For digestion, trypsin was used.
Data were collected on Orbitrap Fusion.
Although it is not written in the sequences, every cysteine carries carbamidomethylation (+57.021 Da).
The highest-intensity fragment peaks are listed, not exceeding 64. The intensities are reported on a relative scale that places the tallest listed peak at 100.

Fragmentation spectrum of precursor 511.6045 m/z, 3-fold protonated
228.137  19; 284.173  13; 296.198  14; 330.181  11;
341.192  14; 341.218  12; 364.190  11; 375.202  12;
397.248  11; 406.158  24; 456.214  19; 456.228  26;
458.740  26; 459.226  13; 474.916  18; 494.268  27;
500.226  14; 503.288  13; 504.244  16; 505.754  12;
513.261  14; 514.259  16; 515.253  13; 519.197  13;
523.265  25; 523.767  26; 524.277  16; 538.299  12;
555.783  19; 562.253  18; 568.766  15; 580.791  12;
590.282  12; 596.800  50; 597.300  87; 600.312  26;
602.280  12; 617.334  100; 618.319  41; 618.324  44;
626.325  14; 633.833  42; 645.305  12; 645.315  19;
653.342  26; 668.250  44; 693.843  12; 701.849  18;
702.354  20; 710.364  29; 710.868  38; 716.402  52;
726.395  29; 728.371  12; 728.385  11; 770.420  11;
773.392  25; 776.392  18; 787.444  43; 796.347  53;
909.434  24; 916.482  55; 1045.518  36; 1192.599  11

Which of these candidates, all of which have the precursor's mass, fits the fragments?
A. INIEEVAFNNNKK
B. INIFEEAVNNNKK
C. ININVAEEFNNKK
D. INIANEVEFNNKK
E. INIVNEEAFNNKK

It's B: INIFEEAVNNNKK.

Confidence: 99%
Fragment ions:
mz,ion
617.33,b5
916.48,b8
716.40,y6
596.80,y10^2+
787.44,y7
710.87,y12^2+ iso1
1045.52,y9
710.36,y12^2+
523.77,y9^2+ iso1
458.74,y8^2+
600.31,b5-NH3
653.34,y11^2+
523.27,y9^2+
406.16,internal-FEE
702.35,y12-NH3^2+ iso1
228.14,b2
701.85,y12-NH3^2+
514.26,y9-H2O^2+
504.24,internal-NIFE
503.29,y4
341.22,b3
728.37,b6-H2O
693.84,b12^2+
375.20,internal-NIF
1192.60,y10
770.42,y7-NH3